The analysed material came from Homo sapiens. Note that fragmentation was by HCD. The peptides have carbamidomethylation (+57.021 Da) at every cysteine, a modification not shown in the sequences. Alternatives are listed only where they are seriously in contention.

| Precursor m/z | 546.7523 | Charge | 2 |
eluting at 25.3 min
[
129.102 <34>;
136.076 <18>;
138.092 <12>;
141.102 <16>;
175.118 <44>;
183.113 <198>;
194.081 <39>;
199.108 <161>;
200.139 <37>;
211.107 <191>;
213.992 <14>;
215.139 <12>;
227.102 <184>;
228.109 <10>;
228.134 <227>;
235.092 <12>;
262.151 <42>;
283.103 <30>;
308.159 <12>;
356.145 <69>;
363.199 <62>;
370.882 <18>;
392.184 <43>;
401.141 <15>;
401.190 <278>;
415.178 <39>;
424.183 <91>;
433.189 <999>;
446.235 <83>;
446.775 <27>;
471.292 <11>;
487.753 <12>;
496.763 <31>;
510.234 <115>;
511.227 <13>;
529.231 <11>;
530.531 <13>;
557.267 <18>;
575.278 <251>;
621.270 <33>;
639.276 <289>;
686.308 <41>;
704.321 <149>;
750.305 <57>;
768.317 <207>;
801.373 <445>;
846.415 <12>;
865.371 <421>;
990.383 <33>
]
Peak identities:
y1	175.118
y2	262.151
y3	363.199
y4	510.234
y5	639.276
y6	768.317
y7	865.371
y7²⁺	433.189
b2	228.134
y4-CH4SO	446.235
y5-CH4SO	575.278
y5-H2O	621.270
y6-CH4SO	704.321
y6-H2O	750.305
y7-CH4SO	801.373
y7-CH4SO²⁺	401.190
y7-H2O²⁺	424.183
b2-NH3	211.107
b3-NH3	308.159
a2	200.139
int PE-CO	199.108
int PE	227.102
int PEE	356.145
Likeliest peptide: LNPEEM[Oxidation]TSR, confident, 99%
Mods: oxidation on M6
Formula: C43H73N13O18S
Calculated monoisotopic mass: 1091.4917 Da
Error: -1.5 ppm
From protein: Protein arginine N-methyltransferase 8 (PRMT8, Q9NR22)
Taxon: Homo sapiens